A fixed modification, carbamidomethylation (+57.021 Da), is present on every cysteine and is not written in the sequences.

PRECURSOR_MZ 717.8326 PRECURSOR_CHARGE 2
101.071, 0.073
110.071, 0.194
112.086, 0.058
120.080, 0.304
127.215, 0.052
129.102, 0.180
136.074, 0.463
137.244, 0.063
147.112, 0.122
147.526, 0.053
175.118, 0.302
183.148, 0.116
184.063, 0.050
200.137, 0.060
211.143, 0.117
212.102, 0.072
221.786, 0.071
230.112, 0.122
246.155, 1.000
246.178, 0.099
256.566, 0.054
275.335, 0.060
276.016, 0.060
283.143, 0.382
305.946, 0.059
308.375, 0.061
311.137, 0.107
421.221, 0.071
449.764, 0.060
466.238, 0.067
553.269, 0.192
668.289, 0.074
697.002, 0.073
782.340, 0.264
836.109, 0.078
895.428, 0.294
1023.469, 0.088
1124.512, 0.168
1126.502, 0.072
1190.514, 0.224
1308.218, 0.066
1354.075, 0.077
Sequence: YFTQLNDSYQR
Certainty: very high, 99%
Modified residues: none
Chemical formula: C64H91N17O21
Monoisotopic mass: 1433.6575 Da
Precursor mass error: -4.8 ppm
Bonds covered: 8 of 10
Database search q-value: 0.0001
From protein: CMP/dCMP-type deaminase domain-containing protein (NITMOv2_1374, A0A0K2G9Z9)
Species: Nitrospira moscoviensis
Precursor neutral mass: 1433.651 Da
Order not fixed by the main ion series: Y1-F2, Y9-Q10
Fragment assignments:
101.071, 0.073 (Q immonium)
110.071, 0.194 (?)
112.086, 0.058 (R-NH3 immonium)
120.080, 0.304 (F immonium)
127.215, 0.052 (?)
129.102, 0.180 (?)
136.074, 0.463 (Y immonium)
137.244, 0.063 (?)
147.112, 0.122 (?)
147.526, 0.053 (?)
175.118, 0.302 (y1)
183.148, 0.116 (?)
184.063, 0.050 (?)
200.137, 0.060 (?)
211.143, 0.117 (?)
212.102, 0.072 (internal TQ-H2O)
221.786, 0.071 (?)
230.112, 0.122 (internal TQ)
246.155, 1.000 (?)
246.178, 0.099 (?)
256.566, 0.054 (?)
275.335, 0.060 (?)
276.016, 0.060 (?)
283.143, 0.382 (a2)
305.946, 0.059 (?)
308.375, 0.061 (?)
311.137, 0.107 (b2)
421.221, 0.071 (?)
449.764, 0.060 (?)
466.238, 0.067 (y3)
553.269, 0.192 (y4)
668.289, 0.074 (y5)
697.002, 0.073 (?)
782.340, 0.264 (y6)
836.109, 0.078 (?)
895.428, 0.294 (y7)
1023.469, 0.088 (y8)
1124.512, 0.168 (y9)
1126.502, 0.072 (?)
1190.514, 0.224 (?)
1308.218, 0.066 (?)
1354.075, 0.077 (?)

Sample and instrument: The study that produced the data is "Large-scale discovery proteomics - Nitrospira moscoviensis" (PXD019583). Species sampled: Nitrospira moscoviensis. The sample: run type: fraction series; strain: M-1; genome: NZ_CP011801.1; material: cells; medium: NOB mineral salts medium with nitrite; setting: membrane bioreactor, steady state; extract: soluble protein fraction, high pH reversed-phase fractionated; fraction: high pH fraction 4. Peptides were generated by digestion with trypsin. The instrument was Q Exactive.